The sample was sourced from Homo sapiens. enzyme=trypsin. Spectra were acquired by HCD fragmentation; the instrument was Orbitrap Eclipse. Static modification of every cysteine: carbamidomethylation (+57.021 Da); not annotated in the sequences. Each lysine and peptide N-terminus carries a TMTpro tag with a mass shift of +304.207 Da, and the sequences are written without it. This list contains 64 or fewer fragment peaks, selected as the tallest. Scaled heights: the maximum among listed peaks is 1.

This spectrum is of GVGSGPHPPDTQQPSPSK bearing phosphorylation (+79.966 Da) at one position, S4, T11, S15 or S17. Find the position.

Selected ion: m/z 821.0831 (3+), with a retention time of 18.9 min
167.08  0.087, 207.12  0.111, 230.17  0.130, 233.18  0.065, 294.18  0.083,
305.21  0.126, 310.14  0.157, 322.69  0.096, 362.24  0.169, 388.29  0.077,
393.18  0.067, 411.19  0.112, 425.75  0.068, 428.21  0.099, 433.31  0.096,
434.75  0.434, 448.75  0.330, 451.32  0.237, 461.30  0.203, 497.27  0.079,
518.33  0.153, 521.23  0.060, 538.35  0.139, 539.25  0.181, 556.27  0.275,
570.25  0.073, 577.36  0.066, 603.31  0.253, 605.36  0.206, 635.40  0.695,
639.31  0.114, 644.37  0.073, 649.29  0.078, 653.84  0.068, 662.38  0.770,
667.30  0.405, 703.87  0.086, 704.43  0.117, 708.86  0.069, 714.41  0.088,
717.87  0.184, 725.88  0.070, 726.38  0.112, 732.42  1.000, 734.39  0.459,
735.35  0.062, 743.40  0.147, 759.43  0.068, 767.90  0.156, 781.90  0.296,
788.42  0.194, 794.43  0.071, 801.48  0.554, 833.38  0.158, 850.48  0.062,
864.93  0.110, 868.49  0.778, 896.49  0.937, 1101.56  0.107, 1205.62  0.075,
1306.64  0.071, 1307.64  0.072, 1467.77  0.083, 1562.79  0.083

site: S15 | peptide: GVGSGPHPPDTQQPS(+79.97)PSK. Supporting ion data: y2 at 538.35 and y3 at 635.40. Fit: S15, not S17. A modification at S15 accounts for b12^2+ at 717.87, b13^2+ at 781.90 and b13 at 1562.79, whereas one at T11 does not. When tested against b7^2+ at 448.75, b5 at 662.38 and b7 at 896.49, the placement at S15 holds and the placement at S4 does not.

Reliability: high, 99%
Assigned peaks: 305.21 = cleaved tag, 310.14 = internal PPD, 362.24 = b1, 411.19 = internal PPDT, 433.31 = a2, 448.75 = b7^2+, 451.32 = y1, 461.30 = b2, 497.27 = b8^2+, 518.33 = b3, 538.35 = y2, 539.25 = internal PPDTQ, 570.25 = internal PDTQQ, 577.36 = a4, 603.31 = b10^2+, 605.36 = b4, 635.40 = y3, 644.37 = b5-H2O, 653.84 = b11^2+, 662.38 = b5, 667.30 = internal PPDTQQ, 704.43 = y4-H3PO4, 708.86 = b12-H2O^2+, 717.87 = b12^2+, 734.39 = y11-H3PO4^2+, 759.43 = b6, 781.90 = b13^2+, 788.42 = precursor-H3PO4^3+, 801.48 = y5-H3PO4, 864.93 = b15-H3PO4^2+, 868.49 = a7, 896.49 = b7, 1205.62 = b10, 1467.77 = y11-H3PO4, 1562.79 = b13